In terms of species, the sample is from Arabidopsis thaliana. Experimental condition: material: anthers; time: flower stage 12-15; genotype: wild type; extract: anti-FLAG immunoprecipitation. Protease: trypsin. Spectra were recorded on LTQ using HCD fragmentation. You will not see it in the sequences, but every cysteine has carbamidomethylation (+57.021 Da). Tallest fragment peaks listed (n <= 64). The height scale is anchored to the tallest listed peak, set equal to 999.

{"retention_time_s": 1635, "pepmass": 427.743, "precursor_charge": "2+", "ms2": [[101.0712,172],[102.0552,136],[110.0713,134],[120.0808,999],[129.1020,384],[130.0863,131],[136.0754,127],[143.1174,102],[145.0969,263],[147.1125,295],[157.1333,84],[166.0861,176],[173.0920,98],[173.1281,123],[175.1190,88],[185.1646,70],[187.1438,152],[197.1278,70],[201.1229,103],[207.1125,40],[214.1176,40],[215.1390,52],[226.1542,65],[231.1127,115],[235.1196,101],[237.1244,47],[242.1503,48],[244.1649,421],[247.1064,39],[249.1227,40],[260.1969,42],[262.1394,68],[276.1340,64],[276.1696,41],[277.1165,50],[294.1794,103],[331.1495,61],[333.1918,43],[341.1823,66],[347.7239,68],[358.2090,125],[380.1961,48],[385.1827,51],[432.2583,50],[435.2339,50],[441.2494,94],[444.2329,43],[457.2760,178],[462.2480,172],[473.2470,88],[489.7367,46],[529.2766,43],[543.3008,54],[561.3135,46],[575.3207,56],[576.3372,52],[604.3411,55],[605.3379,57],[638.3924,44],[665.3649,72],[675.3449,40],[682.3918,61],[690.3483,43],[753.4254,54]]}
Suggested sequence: TAQIFFK
Probability: 0.99
Calculated monoisotopic mass: 853.4698 Da
Matched intensity: 40%
Measured neutral mass: 853.471 Da
Residues whose order the peaks leave open: Q3-I4
Fragment annotation:
mz,ion
101.0712,imm. Q
120.0808,imm. F
129.1020,y1-H2O
130.0863,y1-NH3
145.0969,a2
147.1125,y1
173.0920,b2
276.1696,y2-H2O
294.1794,y2
441.2494,y3
665.3649,y5-NH3
682.3918,y5
753.4254,y6